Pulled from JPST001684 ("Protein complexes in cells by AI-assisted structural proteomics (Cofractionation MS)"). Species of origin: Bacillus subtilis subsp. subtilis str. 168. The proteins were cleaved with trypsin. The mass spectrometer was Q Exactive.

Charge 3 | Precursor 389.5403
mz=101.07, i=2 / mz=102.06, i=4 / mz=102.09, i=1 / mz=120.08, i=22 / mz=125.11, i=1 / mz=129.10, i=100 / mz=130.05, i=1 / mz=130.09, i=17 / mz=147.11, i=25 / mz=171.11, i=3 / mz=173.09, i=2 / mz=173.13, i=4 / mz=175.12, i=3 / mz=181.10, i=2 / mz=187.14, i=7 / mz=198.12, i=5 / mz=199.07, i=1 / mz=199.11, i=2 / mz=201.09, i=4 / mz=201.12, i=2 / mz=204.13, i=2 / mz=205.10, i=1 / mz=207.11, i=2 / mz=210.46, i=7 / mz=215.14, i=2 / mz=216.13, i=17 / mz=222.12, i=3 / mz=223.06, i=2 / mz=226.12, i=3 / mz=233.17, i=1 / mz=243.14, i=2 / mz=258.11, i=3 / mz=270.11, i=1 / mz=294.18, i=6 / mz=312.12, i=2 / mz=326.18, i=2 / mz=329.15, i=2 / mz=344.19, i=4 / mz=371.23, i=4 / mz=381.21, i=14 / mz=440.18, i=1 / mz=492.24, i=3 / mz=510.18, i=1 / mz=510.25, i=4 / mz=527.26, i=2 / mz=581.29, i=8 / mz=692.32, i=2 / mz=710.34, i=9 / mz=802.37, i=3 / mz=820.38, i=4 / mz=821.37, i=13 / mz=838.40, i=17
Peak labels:
  147.11 y1 +K
  294.18 y2 +F
  381.21 y3 +S
  510.25 y4 +E
  581.29 y5 +A
  710.34 y6 +E
  838.40 y7 +Q
  527.26 y9++ +SK
  201.12 b2 +LS
  129.10 y1-H2O
  130.09 y1-NH3
  492.24 y4-H2O
  692.32 y6-H2O
  820.38 y7-H2O
  821.37 y7-NH3
  173.13 a2
  173.09 EA-CO internal
  198.12 SK-H2O internal
  201.09 EA internal
  216.13 SK internal
  258.11 QE internal
  326.18 SKQ-H2O internal
  329.15 QEA internal
  344.19 SKQ internal
  101.07 imm(Q)
  102.06 imm(E)
  120.08 imm(F)
Peptide call: LSKQEAESFK
Posterior probability: 0.99
Modified residues: none; Chemical formula: C51H83N13O18; Mass error: +1.0 ppm; Share of listed intensity explained: 83%; Bonds covered: 9 of 9; Organism: Bacillus subtilis; Neutral mass: 1165.599 Da